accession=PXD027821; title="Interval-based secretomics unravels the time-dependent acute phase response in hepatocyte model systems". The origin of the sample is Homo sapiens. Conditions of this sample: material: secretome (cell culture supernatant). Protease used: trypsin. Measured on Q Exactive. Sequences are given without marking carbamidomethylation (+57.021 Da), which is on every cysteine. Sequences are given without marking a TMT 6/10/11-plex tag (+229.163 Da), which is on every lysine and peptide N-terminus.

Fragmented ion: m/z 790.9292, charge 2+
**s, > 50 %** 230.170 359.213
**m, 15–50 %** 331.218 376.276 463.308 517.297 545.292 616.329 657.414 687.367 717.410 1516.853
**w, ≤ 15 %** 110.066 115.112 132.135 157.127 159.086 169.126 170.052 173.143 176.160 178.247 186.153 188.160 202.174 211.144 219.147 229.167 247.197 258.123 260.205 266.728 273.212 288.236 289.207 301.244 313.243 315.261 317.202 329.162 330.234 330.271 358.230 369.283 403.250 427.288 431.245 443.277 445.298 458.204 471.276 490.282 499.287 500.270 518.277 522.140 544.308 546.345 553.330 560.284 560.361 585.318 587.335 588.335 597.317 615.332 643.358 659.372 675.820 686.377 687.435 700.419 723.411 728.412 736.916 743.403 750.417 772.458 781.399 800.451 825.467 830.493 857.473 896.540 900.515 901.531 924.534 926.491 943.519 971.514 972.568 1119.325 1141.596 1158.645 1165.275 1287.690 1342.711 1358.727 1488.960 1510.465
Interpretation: EWAALGNM[+15.9949]SK, firm
Modifications: oxidation on M8 | Elemental formula: C64[13C]8H115N15[15N]2O20S | Monoisotopic mass: 1579.8434 Da | Precursor error: +0.3 ppm | Explained intensity: 67% | Bonds covered: 9 of 9
Fragment matches: intact tag (230.170) | b1 (359.213) | b3 (616.329) | b4 (687.367) | b2 (545.292) | a1 (331.218) | y1 (376.276) | y5-CH4SO (717.410) | a2 (517.297) | y2 (463.308) | y7-CH4SO (901.531) | y6-CH4SO (830.493) | b5 (800.451) | b6 (857.473) | a3 (588.335) | y3-CH4SO (546.345) | y8-CH4SO (972.568) | y9-CH4SO (1158.645) | a4 (659.372) | b7 (971.514) | a7 (943.519) | a5 (772.458) | internal WA (258.123) | internal WAA (329.162) | y2-H2O (445.298)